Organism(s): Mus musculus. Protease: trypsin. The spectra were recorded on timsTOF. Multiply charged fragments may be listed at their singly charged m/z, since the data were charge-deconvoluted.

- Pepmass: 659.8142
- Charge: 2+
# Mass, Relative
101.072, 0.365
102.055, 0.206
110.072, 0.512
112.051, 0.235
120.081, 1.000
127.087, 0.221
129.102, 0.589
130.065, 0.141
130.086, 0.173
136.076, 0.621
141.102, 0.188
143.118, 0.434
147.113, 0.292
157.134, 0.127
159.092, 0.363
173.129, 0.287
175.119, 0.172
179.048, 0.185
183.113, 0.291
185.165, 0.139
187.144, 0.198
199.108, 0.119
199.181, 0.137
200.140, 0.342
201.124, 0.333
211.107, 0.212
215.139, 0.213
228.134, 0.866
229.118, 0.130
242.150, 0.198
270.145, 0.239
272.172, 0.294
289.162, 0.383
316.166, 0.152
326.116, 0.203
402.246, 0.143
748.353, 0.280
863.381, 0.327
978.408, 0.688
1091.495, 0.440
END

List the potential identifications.
LNIDDC(cam)WIGGR
Confidence: 99%

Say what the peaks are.
159.092 = Imm-W, 175.119 = y1, 200.140 = a2, 211.107 = b2-NH3, 228.134 = b2, 289.162 = y3, 402.246 = y4, 748.353 = y6, 863.381 = y7, 978.408 = y8, 1091.495 = y9

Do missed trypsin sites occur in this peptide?
No site was missed.

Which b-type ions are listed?
b2.